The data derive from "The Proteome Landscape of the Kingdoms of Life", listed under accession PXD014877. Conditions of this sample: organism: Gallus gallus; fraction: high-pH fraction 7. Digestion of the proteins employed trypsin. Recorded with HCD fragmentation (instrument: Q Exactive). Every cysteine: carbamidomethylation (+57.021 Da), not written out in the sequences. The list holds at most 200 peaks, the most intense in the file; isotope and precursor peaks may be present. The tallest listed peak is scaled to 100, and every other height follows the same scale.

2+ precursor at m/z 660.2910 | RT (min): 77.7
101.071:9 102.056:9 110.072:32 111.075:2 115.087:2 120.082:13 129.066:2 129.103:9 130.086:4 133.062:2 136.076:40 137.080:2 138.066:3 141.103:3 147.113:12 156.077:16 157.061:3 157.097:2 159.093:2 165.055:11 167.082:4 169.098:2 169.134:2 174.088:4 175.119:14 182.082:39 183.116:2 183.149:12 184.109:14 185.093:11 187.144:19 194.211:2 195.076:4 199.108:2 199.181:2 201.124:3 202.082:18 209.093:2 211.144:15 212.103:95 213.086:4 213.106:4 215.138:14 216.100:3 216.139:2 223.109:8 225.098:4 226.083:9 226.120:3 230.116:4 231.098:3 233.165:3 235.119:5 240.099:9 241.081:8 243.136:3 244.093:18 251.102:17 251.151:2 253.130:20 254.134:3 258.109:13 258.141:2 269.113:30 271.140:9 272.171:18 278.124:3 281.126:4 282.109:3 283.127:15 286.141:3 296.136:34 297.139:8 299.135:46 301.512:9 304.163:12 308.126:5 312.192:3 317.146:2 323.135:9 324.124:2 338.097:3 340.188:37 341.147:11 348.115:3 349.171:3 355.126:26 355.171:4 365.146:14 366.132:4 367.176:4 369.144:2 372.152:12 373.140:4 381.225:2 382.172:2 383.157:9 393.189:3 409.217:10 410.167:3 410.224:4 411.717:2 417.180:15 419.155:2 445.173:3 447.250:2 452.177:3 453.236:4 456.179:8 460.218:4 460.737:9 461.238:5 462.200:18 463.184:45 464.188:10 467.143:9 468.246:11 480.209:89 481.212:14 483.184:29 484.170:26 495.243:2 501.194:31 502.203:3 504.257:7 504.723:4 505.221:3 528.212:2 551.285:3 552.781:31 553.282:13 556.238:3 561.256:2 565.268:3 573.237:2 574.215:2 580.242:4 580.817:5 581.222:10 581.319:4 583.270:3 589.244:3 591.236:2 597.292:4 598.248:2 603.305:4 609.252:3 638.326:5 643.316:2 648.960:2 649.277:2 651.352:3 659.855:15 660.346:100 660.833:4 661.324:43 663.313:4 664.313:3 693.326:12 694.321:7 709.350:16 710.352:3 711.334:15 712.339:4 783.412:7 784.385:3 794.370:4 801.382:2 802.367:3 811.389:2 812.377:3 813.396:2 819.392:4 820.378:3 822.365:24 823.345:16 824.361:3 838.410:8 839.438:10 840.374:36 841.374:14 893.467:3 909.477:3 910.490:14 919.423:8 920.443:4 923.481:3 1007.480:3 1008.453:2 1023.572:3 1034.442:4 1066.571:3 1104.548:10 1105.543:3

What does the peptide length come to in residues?
It contains 11 residues.

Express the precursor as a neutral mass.
Result 1318.567 Da; calc: (m/z − 1.00728) × 2.

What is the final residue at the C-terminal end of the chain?
Y, tyrosine.

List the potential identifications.
QENEPLEPNSY
Chance of being right: 99%

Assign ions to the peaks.
mz,ion
212.103,internal PN
480.209,y4
299.135,internal PNS
463.184,y4-17
136.076,immonium Y
182.082,y1
340.188,internal EPL
840.374,b7
501.194,b4
269.113,y2
483.184,b4-18
484.170,b4-17
355.126,b3-17
822.365,b7-18
202.082,internal NS
462.200,y4-18
244.093,internal EN
251.102,y2-18
823.345,b7-17
711.334,b6
211.144,internal PL
841.374,b7 13C
184.109,internal PN-28
215.138,internal LE-28
481.212,y4 13C
365.146,y3-18
258.109,b2
183.149,internal PL-28
693.326,b6-18
372.152,b3
341.147,internal NEP
581.222,b5-17
464.188,y4-17 13C
323.135,internal NEP-18
102.056,immonium E
101.071,a1
383.157,y3
240.099,b2-18
226.083,internal EN-18
241.081,b2-17
919.423,b8-18
281.126,internal PNS-18
213.106,internal PN 13C
366.132,y3-17
1034.442,b9-17
230.116,a2
712.339,b6 13C
819.392,y7
580.242,b5-18
174.088,internal NS-28
812.377,a7
609.252,y5
551.285,internal PLEPN
802.367,y7-17
216.100,internal EN-28
243.136,internal LE
591.236,y5-18
801.382,y7-18
598.248,b5
137.080,immonium Y 13C

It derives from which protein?
E74 like ETS transcription factor 1 (ELF1, A0A8V0XCD1, Gallus gallus), residues 616 to 626.

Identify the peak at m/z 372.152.
m/z 372.152 is assigned as b3, that is, the first 3 residues (QEN), charge 1+.